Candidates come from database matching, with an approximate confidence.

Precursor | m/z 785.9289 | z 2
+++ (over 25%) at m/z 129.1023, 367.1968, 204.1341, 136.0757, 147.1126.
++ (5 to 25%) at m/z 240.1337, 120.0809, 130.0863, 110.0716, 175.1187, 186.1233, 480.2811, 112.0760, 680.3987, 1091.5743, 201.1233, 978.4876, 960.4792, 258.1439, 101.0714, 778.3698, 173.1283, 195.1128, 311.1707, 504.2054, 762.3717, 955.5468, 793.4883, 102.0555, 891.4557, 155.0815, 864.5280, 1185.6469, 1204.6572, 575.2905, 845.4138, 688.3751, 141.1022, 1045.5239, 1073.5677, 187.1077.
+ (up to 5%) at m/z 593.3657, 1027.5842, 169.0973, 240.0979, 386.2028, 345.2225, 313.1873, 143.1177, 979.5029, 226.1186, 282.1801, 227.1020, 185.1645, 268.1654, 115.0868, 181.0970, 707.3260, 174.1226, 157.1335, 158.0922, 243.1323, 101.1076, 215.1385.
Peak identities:
m/z 101.0714: imm. Q
m/z 101.1076: a1
m/z 102.0555: imm. E
m/z 129.1023: y1-H2O
m/z 130.0863: y1-NH3
m/z 136.0757: imm. Y
m/z 147.1126: y1
m/z 173.1283: int LS-CO
m/z 186.1233: y2-H2O
m/z 187.1077: y2-NH3
m/z 201.1233: int LS
m/z 204.1341: y2
m/z 240.1337: b2-H2O
m/z 258.1439: b2
m/z 367.1968: y3
m/z 386.2028: b3
m/z 480.2811: y4
m/z 593.3657: y5
m/z 680.3987: y6
m/z 778.3698: b7
m/z 793.4883: y7
m/z 864.5280: y8
m/z 891.4557: b8
m/z 960.4792: b9-H2O
m/z 978.4876: b9
m/z 1027.5842: y9
m/z 1073.5677: b10-H2O
m/z 1091.5743: b10
m/z 1185.6469: y11
m/z 1204.6572: b11
Leading candidate: KEQGTYALSLIYGK
Estimated confidence: very strong
Chemical formula: C72H115N17O22
Calculated monoisotopic mass: 1569.8403 Da
Mass error: +1.9 ppm
Share of listed intensity explained: 70%
Bond coverage: 11 of 13
Source protein: Tyrosine-protein kinase ZAP-70 (ZAP70, P43403)
Protein positions: 193-206
Residues the ladder does not order: K1-E2, G4-T5

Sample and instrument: Sample: Homo sapiens. Experimental condition: material: peripheral blood mononuclear cells; treatment: inflammatory stimulation plus dexamethasone; extract: cytoplasmic proteins. Proteolysis: trypsin. The spectra were recorded with HCD fragmentation.